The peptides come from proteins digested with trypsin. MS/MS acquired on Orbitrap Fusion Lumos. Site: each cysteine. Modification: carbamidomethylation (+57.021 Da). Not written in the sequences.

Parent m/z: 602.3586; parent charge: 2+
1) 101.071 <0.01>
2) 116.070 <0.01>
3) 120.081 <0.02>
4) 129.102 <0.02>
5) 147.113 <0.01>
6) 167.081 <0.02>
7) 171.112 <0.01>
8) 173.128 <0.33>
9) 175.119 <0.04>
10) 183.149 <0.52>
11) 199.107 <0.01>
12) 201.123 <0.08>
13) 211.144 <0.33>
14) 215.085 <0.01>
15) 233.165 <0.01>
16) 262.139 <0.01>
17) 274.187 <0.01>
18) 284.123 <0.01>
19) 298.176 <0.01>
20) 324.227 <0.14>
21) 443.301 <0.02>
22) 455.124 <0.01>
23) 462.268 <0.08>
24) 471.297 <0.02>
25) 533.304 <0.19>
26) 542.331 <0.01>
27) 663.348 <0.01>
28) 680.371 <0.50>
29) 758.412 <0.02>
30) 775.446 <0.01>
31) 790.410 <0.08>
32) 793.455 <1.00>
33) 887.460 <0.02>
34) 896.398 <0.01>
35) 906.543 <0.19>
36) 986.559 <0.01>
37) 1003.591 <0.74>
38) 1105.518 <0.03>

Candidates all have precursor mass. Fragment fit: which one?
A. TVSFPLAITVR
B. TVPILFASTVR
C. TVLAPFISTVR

Result: B, TVPILFASTVR.

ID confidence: secure, 99%
Ion assignments:
120.08,imm. F
173.13,a2
175.12,y1
183.15,int. PI-CO
201.12,b2
211.14,int. PI
274.19,y2
298.18,b3
324.23,int. PIL
462.27,y4
471.30,int. PILF
533.30,y5
542.33,int. PILFA
663.35,y6-NH3
680.37,y6
775.45,y7-H2O
793.46,y7
906.54,y8
986.56,y9-NH3
1003.59,y9